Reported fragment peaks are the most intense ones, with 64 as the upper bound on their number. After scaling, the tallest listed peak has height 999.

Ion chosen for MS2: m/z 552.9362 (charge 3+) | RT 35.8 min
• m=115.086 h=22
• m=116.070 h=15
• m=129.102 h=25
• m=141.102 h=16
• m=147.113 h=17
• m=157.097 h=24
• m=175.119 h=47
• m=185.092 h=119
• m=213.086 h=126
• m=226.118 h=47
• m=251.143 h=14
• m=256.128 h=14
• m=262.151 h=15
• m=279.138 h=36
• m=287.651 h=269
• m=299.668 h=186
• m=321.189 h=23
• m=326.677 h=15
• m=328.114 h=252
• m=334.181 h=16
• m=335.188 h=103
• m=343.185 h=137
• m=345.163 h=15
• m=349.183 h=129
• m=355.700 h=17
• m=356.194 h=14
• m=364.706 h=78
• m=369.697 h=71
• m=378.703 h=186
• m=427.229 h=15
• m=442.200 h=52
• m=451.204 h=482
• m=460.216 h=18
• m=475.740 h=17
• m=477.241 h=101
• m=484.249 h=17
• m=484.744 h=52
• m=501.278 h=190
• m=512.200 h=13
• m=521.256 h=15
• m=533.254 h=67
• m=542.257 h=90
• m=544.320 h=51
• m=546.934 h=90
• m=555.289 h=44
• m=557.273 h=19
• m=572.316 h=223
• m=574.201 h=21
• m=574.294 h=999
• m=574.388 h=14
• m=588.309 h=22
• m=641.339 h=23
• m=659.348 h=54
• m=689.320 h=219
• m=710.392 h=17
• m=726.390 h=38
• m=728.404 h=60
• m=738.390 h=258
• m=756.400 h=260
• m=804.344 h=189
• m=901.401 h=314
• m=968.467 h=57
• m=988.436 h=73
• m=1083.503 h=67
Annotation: 175.119 (y1), 262.151 (y2), 349.183 (y3), 477.241 (y4), 574.294 (y5), 287.651 (y5++), 689.320 (y6), 345.163 (y6++), 804.344 (y7), 901.401 (y8), 451.204 (y8++), 988.436 (y9), 501.278 (b4), 251.143 (b4++), 572.316 (b5), 335.188 (b6++), 756.400 (b7), 378.703 (b7++), 427.229 (b8++), 484.744 (b9++), 1083.503 (b10), 542.257 (b10++), 460.216 (y4-NH3), 557.273 (y5-NH3), 279.138 (y5-NH3++), 442.200 (y8-H2O++), 484.249 (b4-NH3), 555.289 (b5-NH3), 326.677 (b6-NH3++), 738.390 (b7-H2O), 369.697 (b7-H2O++), 475.740 (b9-H2O++), 533.254 (b10-H2O++), 544.320 (a5), 728.404 (a7), 546.934 (precursor-H2O+++), 157.097 (internal PS-CO), 185.092 (internal PS), 213.086 (internal PD), 226.118 (internal PQ), 256.128 (internal APS), 328.114 (internal PDD), 512.200 (internal PSPDD)
Suggested sequence: KRTDAPSPDDPQSSR [very strong]
PTMs: none
Precursor mass error: +0.3 ppm
Share of listed intensity explained: 87%
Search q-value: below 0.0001
Protein: Calnexin (TRIADDRAFT_50321, B3RYH9)
Protein positions: 419-433
Order taken from the database: K1-D4

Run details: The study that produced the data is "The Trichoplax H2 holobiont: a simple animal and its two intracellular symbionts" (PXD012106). Source species: Trichoplax sp. H2. Conditions of this sample: material: whole animals. Enzymatic digestion was performed using trypsin. Spectra were recorded on Q Exactive using HCD fragmentation.